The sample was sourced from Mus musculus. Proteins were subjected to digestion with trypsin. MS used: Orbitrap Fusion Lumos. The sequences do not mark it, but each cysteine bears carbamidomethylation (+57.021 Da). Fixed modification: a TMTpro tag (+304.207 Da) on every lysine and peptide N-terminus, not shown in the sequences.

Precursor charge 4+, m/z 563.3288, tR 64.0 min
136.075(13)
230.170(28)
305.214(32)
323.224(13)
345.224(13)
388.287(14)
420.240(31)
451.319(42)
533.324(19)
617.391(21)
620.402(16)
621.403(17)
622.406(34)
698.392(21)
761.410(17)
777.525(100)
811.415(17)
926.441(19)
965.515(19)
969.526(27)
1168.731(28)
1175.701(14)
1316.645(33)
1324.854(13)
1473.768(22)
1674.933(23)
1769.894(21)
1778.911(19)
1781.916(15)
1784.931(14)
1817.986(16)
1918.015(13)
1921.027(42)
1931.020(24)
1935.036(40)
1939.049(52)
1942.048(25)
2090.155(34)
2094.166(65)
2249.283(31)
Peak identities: 451.319 y1 +K | 777.525 y4 +GLR | 1324.854 y6 +KD | 420.240 b1 +D | 533.324 b2 +L | 811.415 b4 +YD | 926.441 b5 +D | 1473.768 b7 +KD | 136.075 immonium Y | 305.214 cleaved tag
Candidate: DLYDDKDGLRK
Probability: 0.99
Competing matches: nothing close
PTMs: only the fixed ones
Molecular formula: C81[13C]21H167N19[15N]6O30
Theoretical neutral mass: 2249.2837 Da
Mass error: +1.0 ppm
Share of listed intensity explained: 29%
Backbone bonds with an ion: 6 of 10
Source protein: Splicing factor 3A subunit 3 (Sf3a3, Q9D554)
Location: 59-69
Organism: Mus musculus
Order taken from the database: Y3-D4, K6-D7, G8-R10